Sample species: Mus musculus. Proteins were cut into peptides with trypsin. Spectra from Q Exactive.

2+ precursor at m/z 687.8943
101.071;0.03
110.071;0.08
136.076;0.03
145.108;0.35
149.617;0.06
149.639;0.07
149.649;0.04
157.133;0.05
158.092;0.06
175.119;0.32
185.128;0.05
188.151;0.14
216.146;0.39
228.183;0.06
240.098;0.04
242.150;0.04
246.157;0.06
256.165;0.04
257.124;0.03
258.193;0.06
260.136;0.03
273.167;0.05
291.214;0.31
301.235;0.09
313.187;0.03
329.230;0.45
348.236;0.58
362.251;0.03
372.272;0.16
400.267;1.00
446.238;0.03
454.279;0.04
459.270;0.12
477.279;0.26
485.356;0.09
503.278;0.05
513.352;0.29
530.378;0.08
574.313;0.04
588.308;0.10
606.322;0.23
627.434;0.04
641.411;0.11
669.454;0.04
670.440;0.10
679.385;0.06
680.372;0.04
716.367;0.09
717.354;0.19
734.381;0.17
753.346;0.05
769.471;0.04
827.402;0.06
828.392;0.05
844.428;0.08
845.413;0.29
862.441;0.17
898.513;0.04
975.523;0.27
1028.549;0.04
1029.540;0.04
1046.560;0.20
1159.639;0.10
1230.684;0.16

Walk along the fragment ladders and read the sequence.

The precursor ion at m/z 687.8943 carries charge 2+, so its neutral mass is 1373.774 Da.

Stepping through the y ions from the C-terminus, beginning from water plus a proton (19.018):
y1 291.214: +272.196 = K(+144.10)
y2 348.236: +57.022 = G
y3 477.279: +129.043 = E
y4 606.322: +129.043 = E
y5 734.381: +128.059 = Q
y6 862.441: +128.060 = Q
y7 975.523: +113.082 = L/I
y8 1046.560: +71.037 = A
y9 1159.639: +113.079 = L/I
Remainder from the last y ion to MH+: 215.14 = A with the terminal +144.10

b fragments, read from the N-terminus, starting with one proton (1.007):
b1 216.146: +215.139 = A with the terminal +144.10
b2 329.230: +113.084 = L/I
b3 400.267: +71.037 = A
b4 513.352: +113.085 = L/I
b5 641.411: +128.059 = Q
b6 769.471: +128.060 = Q
b7 898.513: +129.042 = E
Between the last b ion and the whole peptide (MH+ - H2O): 458.26 = a gap that fits K(+144.10) + W (order open)

The matched peptide is [iTRAQ4plex]-ALALQQEEGK[iTRAQ4plex], calculated mass 1373.776 Da. Telling L from I takes more than these masses.

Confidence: secure
Interpreted peaks: 101.071 = Imm-Q; 145.108 = intact tag; 157.133 = internal LA-CO; 185.128 = internal LA; 188.151 = a1; 216.146 = b1; 242.150 = internal LQ; 257.124 = internal QQ; 291.214 = y1; 301.235 = a2; 313.187 = internal ALQ; 329.230 = b2; 348.236 = y2; 372.272 = a3; 400.267 = b3; 459.270 = y3-H2O; 477.279 = y3; 485.356 = a4; 513.352 = b4; 588.308 = y4-H2O; 606.322 = y4; 641.411 = b5; 679.385 = prec-NH3^2; 716.367 = y5-H2O; 717.354 = y5-NH3; 734.381 = y5; 769.471 = b6; 844.428 = y6-H2O; 845.413 = y6-NH3; 862.441 = y6; 898.513 = b7; 975.523 = y7; 1028.549 = y8-H2O; 1029.540 = y8-NH3; 1046.560 = y8; 1159.639 = y9